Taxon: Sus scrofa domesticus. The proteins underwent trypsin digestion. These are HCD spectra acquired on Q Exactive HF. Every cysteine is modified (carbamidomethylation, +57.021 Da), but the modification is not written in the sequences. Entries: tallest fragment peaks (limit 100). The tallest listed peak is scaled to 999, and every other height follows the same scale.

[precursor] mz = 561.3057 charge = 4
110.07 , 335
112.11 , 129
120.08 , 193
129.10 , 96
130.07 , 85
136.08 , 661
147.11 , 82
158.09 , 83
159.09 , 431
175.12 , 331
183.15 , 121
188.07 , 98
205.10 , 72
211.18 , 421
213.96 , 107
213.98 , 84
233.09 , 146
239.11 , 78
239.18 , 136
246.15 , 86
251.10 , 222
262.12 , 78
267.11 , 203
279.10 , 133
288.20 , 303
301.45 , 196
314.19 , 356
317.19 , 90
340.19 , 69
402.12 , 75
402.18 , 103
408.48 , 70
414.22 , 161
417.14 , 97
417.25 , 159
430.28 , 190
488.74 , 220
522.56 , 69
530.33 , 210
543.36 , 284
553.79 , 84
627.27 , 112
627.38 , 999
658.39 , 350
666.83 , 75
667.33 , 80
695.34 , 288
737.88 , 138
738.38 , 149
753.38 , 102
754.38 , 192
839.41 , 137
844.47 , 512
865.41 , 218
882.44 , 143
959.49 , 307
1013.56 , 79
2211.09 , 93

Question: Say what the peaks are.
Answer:
627.38  y5
314.19  y5++
110.07  immonium H
175.12  y1
288.20  y2
695.34  b12++
488.74  b8++
530.33  y4
267.11  b2
417.25  y3
839.41  b7
158.09  y1-NH3
667.33  b11++ iso1
239.11  a2
666.83  b11++
340.19  internal PLE

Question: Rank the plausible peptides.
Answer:
- HEMVQTLHLQDGLIPLEIR - confident
Likely interfering peptide: YDWDLLAAR [z=2] - y2 246.15, b2 279.10, y4 430.28, y5 543.36, y6 658.39, y7 844.47